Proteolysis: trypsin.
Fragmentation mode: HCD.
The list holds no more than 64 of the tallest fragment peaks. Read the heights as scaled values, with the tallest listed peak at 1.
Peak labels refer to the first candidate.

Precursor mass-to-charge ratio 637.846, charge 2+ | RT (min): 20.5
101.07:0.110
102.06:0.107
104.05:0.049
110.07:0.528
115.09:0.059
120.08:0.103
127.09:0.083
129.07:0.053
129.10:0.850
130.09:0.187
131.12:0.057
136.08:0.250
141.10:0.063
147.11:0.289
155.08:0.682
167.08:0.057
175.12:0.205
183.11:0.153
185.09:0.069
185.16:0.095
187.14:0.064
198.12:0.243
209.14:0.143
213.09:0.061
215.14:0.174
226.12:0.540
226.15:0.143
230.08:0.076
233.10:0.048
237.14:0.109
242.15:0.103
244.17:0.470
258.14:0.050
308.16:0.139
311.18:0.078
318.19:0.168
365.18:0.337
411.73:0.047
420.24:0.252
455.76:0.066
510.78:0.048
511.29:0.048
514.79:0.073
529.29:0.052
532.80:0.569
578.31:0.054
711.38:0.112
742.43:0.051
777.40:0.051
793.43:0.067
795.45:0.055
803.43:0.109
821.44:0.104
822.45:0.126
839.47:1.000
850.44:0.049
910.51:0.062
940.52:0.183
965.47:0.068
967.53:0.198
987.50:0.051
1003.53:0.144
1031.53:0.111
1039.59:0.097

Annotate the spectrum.
| m/z | ion |
|---|---|
| 147.11 | y(1) |
| 244.17 | y(2) |
| 529.29 | y(5) |
| 742.43 | y(7) |
| 839.47 | y(8) |
| 420.24 | y(8)(2+) |
| 910.51 | y(9) |
| 455.76 | y(9)(2+) |
| 967.53 | y(10) |
| 532.80 | y(11)(2+) |
| 308.16 | b(3) |
| 365.18 | b(4) |
| 1031.53 | b(11) |
| 129.10 | y(1)-H2O |
| 130.09 | y(1)-NH3 |
| 226.15 | y(2)-H2O |
| 511.29 | y(5)-H2O |
| 822.45 | y(8)-NH3 |
| 411.73 | y(8)-NH3(2+) |
| 183.11 | a(2) |
| 1003.53 | a(11) |
| 226.12 | int(PGA) |
| 311.18 | int(PGR) |
| 101.07 | Q immonium |

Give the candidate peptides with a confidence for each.
[Gln->pyro-Glu]-QVPGAPGRPSTPK (0.99)